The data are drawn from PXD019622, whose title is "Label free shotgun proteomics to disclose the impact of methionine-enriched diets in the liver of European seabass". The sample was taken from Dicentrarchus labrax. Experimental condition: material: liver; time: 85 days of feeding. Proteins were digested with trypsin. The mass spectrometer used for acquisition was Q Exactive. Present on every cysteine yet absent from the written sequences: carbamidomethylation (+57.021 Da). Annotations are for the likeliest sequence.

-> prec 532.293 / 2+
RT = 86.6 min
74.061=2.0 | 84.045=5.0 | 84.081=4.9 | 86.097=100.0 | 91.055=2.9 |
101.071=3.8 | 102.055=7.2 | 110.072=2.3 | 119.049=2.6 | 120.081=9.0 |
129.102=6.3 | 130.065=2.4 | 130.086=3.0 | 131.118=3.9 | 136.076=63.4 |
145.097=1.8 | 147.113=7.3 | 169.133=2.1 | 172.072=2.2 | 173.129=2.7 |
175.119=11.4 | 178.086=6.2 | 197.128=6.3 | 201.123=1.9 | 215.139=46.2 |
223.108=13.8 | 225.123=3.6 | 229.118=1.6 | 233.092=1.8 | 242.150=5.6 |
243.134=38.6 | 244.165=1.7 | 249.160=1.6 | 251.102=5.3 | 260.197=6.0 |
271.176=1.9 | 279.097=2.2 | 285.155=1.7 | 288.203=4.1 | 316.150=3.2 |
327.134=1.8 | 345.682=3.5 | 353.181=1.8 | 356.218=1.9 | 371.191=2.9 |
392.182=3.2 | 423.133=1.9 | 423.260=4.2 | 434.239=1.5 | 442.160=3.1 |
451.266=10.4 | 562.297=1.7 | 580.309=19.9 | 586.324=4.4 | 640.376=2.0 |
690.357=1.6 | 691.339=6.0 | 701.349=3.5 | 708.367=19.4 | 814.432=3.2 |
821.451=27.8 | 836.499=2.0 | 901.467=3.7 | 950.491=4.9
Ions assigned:
84.05 → Imm-E-H2O
86.10 → Imm-L/I
101.07 → Imm-Q
102.06 → Imm-E
136.08 → Imm-Y
175.12 → y1
215.14 → a2
225.12 → b2-H2O
242.15 → LQ internal
243.13 → b2
271.18 → y2-NH3
288.20 → y2
345.68 → y5-H2O 2+
353.18 → ELQ-H2O internal
356.22 → b3
371.19 → ELQ internal
434.24 → y3-NH3
451.27 → y3
562.30 → y4-H2O
580.31 → y4
690.36 → y5-H2O
691.34 → y5-NH3
708.37 → y5
821.45 → y6
950.49 → y7
Rank 1: LELQEYLR, very high, 99%
Modified residues: none | Calculated monoisotopic mass: 1062.5710 Da | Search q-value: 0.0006
Further peaks fit a co-eluting peptide: YSLDYYLK (2+), giving y1 147.11, b2 251.10, y2 260.20, y3 423.26, y4 586.32, y5 701.35, y6 814.43, y7 901.47